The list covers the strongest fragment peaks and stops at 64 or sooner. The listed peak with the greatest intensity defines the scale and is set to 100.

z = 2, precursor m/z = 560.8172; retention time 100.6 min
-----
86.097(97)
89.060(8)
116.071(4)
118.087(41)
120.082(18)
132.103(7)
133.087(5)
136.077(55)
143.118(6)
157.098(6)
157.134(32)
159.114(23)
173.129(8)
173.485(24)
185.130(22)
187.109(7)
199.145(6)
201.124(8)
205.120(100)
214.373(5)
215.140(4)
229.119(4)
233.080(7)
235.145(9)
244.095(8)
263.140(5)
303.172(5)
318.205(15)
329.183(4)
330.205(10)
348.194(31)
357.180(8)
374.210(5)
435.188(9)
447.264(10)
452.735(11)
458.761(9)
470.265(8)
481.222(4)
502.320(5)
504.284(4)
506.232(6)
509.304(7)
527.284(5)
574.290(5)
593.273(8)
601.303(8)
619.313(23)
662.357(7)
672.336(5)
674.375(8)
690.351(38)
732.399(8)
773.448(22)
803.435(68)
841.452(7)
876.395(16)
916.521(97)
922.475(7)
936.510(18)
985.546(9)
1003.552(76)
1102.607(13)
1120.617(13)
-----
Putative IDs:
- ALYVGDAILSV (confidence 99%)
Modifications: none
Theoretical neutral mass: 1119.6176 Da
Error: +2.0 ppm
Explained intensity: 76%
Bonds covered: 9 of 10
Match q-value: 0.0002
From protein: Beta-1-syntrophin (SNTB1, Q13884)
Location: 153-163
Organism: Homo sapiens
Order taken from the database: A1-L2
Peak annotations: Imm-L/I 86.10 | y1 118.09 | Imm-Y 136.08 | int VG 157.10 | a2 157.13 | int LS-CO 173.13 | b2 185.13 | y2-H2O 187.11 | int LS 201.12 | y2 205.12 | int YV-CO 235.15 | int GDA 244.10 | int YV 263.14 | y3 318.21 | b3 348.19 | int GDAI 357.18 | int YVGD 435.19 | b4 447.26 | b5 504.28 | b6-H2O 601.30 | b6 619.31 | a7 662.36 | b7-H2O 672.34 | y7 674.38 | b7 690.35 | y8 773.45 | b8 803.44 | b9 916.52 | y9 936.51 | b10-H2O 985.55 | b10 1003.55

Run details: Sample origin: Homo sapiens. Sample conditions: run type: fraction series; strain: SK-N-MC expressing HLA-A*02:01; material: cells; health: Ewing sarcoma; treatment: untreated; extract: HLA class I peptides (bb7.2 immunoprecipitation); fraction: 4. Peptides analyzed as is, no protease digest. Source instrument: Orbitrap Fusion.